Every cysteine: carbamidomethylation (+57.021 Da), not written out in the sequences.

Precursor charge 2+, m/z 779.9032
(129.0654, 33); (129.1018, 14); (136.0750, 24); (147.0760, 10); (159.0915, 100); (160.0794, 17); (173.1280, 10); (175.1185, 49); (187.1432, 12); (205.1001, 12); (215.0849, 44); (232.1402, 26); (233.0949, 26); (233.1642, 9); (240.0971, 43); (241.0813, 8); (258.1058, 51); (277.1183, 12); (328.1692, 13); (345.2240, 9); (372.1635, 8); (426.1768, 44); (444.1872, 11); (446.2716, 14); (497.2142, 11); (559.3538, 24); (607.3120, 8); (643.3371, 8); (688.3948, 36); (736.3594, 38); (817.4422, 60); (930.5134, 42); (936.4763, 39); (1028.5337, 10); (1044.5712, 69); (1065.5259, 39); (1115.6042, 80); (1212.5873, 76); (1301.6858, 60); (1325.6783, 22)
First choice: EQWANLEQ[Deamidated]LSAIR (confidence 99%)
Mods: deamidation on Q8
Elemental formula: C68H107N19O23
Calculated monoisotopic mass: 1557.7787 Da
Explained intensity: 58%
From protein: Spectrin beta chain, non-erythrocytic 1 (SPTBN1, Q01082)
Position in protein: 724-736
Species: Homo sapiens
Measured neutral mass: 1557.792 Da
Explained peaks: 159.0915: immonium W, 1115.6042: y10, 1044.5712: y9, 1301.6858: y11, 817.4422: y7, 258.1058: b2, 175.1185: y1, 426.1768: b3-H2O, 240.0971: b2-H2O, 930.5134: y8, 688.3948: y6, 559.3538: y5, 446.2716: y4, 444.1872: b3, 497.2142: b4-H2O, 372.1635: int WAN, 241.0813: b2-NH3

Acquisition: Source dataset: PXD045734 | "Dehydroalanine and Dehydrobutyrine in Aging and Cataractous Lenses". Organism: Homo sapiens. Sample details: material: lens fiber cells; extract: urea-insoluble fraction; lens region: inner nucleus. Digest: trypsin. The measurements used Q Exactive as the mass spectrometer and HCD for fragmentation.